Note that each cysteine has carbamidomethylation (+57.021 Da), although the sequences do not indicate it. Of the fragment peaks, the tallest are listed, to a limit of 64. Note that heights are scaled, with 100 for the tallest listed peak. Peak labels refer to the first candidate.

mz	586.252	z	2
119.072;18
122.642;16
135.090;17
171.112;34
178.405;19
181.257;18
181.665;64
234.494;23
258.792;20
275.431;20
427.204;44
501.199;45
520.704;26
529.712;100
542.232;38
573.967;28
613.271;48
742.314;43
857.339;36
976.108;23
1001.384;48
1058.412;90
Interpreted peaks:
mz,ion
171.112,b2+
427.204,y3+
501.199,y9++
520.704,y10-H2O++
529.712,y10++
542.232,y4+
613.271,y5+
742.314,y6+
857.339,y7+
1001.384,y9+
1058.412,y10+
Top candidate: LGGSDEADHDR
How sure: near certain, 99%
Alternative assignments: none in contention
Chemical formula: C45H70N16O21
Share of listed intensity explained: 67%
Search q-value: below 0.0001
Species: Mycobacterium tuberculosis

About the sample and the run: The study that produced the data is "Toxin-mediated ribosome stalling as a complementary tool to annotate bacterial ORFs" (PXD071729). This sample is of Mycobacterium tuberculosis H37Rv origin. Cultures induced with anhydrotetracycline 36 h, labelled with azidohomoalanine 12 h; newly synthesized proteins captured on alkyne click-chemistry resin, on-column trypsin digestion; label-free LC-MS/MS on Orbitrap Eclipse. Digested with trypsin. Tandem mass spectra were obtained on Orbitrap Eclipse.